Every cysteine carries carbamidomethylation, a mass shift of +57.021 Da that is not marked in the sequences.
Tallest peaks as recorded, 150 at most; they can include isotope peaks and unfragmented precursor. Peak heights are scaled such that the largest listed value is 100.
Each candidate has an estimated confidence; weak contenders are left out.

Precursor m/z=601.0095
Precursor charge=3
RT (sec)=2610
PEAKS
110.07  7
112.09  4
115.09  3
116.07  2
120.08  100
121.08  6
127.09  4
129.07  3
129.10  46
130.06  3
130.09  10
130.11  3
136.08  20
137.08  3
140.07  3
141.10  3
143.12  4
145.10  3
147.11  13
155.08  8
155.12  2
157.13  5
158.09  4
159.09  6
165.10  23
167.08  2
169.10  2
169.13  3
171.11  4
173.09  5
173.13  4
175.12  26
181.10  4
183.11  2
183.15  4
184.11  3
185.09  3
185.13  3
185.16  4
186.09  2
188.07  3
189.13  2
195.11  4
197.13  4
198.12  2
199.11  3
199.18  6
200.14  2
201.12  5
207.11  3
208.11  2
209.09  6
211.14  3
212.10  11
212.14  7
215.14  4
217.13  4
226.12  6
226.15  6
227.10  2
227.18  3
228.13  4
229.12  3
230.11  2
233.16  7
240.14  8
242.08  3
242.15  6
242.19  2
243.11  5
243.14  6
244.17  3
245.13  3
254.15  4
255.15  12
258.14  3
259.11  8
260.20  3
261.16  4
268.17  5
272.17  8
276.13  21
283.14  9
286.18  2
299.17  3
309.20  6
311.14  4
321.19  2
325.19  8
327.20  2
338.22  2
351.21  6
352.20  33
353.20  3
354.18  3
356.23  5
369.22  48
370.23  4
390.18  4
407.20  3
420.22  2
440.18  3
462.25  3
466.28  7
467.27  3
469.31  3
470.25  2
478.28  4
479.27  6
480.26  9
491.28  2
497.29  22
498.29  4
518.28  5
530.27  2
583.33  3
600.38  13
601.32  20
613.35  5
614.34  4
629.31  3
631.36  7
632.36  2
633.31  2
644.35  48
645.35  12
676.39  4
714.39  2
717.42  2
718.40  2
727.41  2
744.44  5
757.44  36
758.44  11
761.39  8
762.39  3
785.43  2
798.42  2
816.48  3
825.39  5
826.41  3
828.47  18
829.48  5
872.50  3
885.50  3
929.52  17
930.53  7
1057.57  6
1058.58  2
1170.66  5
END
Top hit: FQNKLLQTALFQPPR 99%
Modified residues: none | Calculated mass: 1800.0046 Da | Precursor error: +1.1 ppm | Cleavages seen: 13 of 14 | Measured neutral mass: 1800.007 Da | Residues the ladder does not order: F1-Q2
Assignments:
120.08	imm F
369.22	y3
644.35	y5
757.44	y6
352.20	y3-NH3
175.12	y1
497.29	y4
276.13	b2
828.47	y7
929.52	y8
255.15	y2-NH3
645.35	y5 iso1
212.10	internal-QT-H2O
758.44	y6 iso1
480.26	y4-NH3
272.17	y2
155.08	internal-TA-H2O
259.11	b2-NH3
233.16	internal-LF-CO
930.53	y8 iso1
631.36	b5
226.12	internal-QP
242.15	internal-LQ
199.18	internal-LL-CO
479.27	y4-H2O
121.08	imm F iso1
351.21	y3-H2O
1057.57	y9
243.14	internal-NK
744.44	b6
518.28	b4
613.35	b5-H2O
268.17	internal-TAL-H2O
829.48	y7 iso1
1170.66	y10
173.09	internal-TA
157.13	internal-AL-CO
356.23	internal-NKL
370.23	y3 iso1
478.28	b8-H2O^2+
261.16	internal-LF
195.11	internal-PP
498.29	y4 iso1
614.34	b5-NH3
390.18	b3
158.09	y1-NH3
112.09	imm R-NH3
353.20	y3-NH3 iso1
227.18	internal-LL
145.10	internal-TA-CO
872.50	b7
185.13	internal-AL
469.31	internal-NKLL
286.18	internal-TAL
632.36	b5 iso1
198.12	internal-QP-CO
727.41	b6-NH3
242.19	internal-KL
230.11	internal-QT
1058.58	y9 iso1

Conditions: Sample conditions: run type: standard. MS2 fragmentation method: HCD. These are synthetic peptides, not a digest.